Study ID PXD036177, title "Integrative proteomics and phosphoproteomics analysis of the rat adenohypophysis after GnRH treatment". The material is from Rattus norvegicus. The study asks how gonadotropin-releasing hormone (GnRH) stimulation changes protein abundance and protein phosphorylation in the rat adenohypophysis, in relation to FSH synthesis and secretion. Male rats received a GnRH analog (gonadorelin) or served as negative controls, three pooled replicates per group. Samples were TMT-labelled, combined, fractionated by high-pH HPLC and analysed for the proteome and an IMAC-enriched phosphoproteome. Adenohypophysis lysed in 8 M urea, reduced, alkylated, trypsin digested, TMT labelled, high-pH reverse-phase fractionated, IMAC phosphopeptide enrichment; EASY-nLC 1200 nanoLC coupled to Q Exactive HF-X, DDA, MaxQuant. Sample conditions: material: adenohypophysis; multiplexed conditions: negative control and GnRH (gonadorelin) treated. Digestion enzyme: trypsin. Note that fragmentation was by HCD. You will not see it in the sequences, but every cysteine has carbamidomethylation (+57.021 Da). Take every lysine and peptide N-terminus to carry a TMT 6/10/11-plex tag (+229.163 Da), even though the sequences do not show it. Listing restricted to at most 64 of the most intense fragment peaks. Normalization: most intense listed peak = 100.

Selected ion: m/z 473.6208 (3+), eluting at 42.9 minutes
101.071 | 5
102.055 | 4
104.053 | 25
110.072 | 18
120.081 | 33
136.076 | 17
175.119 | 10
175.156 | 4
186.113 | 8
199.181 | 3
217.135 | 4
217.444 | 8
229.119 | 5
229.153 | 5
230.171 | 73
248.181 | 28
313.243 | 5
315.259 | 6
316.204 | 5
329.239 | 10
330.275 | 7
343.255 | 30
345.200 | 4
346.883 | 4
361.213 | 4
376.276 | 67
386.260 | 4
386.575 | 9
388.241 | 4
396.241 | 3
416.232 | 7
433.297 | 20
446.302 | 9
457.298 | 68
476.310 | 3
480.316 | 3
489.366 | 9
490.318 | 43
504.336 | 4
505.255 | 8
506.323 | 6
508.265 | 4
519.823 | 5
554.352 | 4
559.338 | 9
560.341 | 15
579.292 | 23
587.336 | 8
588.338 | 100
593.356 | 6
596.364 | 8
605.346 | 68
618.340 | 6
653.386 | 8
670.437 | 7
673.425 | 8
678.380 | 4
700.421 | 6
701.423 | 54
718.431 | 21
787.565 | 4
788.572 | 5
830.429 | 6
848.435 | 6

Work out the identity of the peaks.
ion	m/z
y1	376.28
y2	490.32
y3	605.35
y4	718.43
b1	329.24
b2	457.30
b3	588.34
b4	701.42
y3-H2O	587.34
y4-H2O	700.42
a3	560.34
a4	673.43
internal ID	229.12
immonium Q	101.07
immonium M	104.05
cleaved tag	230.17

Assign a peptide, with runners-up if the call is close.
VQMLIDNK, 99%

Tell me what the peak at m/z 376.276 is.
The m/z 376.276 peak is y1, meaning the last residue (K), charge 1+.

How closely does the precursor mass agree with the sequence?
The theoretical m/z is 473.6196, which gives an error of +2.6 ppm.